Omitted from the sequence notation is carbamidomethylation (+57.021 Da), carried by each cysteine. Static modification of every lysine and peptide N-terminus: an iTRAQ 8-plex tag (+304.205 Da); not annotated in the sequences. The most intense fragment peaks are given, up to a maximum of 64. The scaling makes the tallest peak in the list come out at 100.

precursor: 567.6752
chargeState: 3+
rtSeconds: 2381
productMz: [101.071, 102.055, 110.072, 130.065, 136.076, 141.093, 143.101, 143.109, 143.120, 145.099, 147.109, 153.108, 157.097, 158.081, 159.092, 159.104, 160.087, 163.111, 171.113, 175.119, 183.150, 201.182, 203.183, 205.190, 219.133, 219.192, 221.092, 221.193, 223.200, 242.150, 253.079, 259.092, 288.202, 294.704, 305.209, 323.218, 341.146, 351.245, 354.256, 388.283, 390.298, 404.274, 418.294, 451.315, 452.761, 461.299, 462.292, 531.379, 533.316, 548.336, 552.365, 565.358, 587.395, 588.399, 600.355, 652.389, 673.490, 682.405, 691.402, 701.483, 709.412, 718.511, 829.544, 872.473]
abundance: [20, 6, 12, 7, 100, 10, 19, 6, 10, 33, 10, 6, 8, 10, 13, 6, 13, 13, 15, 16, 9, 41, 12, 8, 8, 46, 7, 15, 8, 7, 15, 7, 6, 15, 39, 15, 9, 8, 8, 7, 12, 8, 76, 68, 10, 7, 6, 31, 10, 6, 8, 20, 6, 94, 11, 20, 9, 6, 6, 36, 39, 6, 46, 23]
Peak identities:
101.071 imm Q
136.076 imm Y
171.113 int IG
221.092 int YG
242.150 int LQ
305.209 tag ion
390.298 a1
418.294 b1
451.315 y1
531.379 b2
548.336 y2-NH3
565.358 y2
588.399 b3
652.389 y3
673.490 a4
691.402 y4-H2O
701.483 b4
709.412 y4
829.544 b5
872.473 y5
Call: IIGLQYGSNK (confidence 0.99)
Chemical formula: C63[13C]14H129N19[15N]2O21
Theoretical neutral mass: 1700.0082 Da
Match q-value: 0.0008
From protein: Transgelin (C7M84_003918, A0A423TLY4)
Taxon: Penaeus vannamei
Residues whose order the peaks leave open: none

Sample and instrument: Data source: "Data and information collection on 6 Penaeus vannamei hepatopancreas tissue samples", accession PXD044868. Sample source (organism): Penaeus vannamei. Experimental condition: material: hepatopancreas; treatment: white spot syndrome virus infection; time: 12 h post infection. Digestion of the proteins employed trypsin. Mass spectrometer: Q Exactive HF.